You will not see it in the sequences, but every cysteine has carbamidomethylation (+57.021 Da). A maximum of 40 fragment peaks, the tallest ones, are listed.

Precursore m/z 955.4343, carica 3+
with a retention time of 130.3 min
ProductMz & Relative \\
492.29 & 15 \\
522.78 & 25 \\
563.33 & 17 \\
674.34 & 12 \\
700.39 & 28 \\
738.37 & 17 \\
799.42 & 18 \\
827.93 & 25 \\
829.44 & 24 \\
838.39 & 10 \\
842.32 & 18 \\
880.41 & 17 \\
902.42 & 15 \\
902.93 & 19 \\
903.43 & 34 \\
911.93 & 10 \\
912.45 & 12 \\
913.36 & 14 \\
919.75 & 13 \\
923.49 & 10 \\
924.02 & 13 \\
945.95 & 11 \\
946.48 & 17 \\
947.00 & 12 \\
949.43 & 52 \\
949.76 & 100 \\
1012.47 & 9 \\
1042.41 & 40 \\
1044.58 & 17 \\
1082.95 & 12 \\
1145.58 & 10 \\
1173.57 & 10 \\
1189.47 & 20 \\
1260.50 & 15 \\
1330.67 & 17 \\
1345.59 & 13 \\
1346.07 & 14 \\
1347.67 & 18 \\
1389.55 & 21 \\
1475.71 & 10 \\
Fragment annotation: 492.29 [y4], 563.33 [y5], 700.39 [y6], 829.44 [y7], 1044.58 [y9], 522.78 [y9++], 1347.67 [y12], 674.34 [y12++], 1475.71 [y13], 738.37 [y13++], 838.39 [y15++], 911.93 [y16++], 842.32 [b8], 913.36 [b9], 1042.41 [b10], 1189.47 [b11], 1260.50 [b12], 1389.55 [b13], 1082.95 [b20++], 1345.59 [b25++], 902.93 [y16-H2O++], 903.43 [y16-NH3++], 949.43 [p-H2O+++], 949.76 [p-NH3+++]
Suggested sequence: [-17.0265]-QDRDSGAEAEFAEQSSESKEHAGLFR 0.99
Mods: cyclisation to pyroglutamate on the N-terminus | Explained intensity: 72% | Measured neutral mass: 2863.281 Da | Order taken from the database: Q1-E8, S15-E17, S18-K19, G23-F25

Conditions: Sample conditions: organism: Synechococcus; treatment: cyanophage infection. The protease here was trypsin. Acquired on Q Exactive with HCD.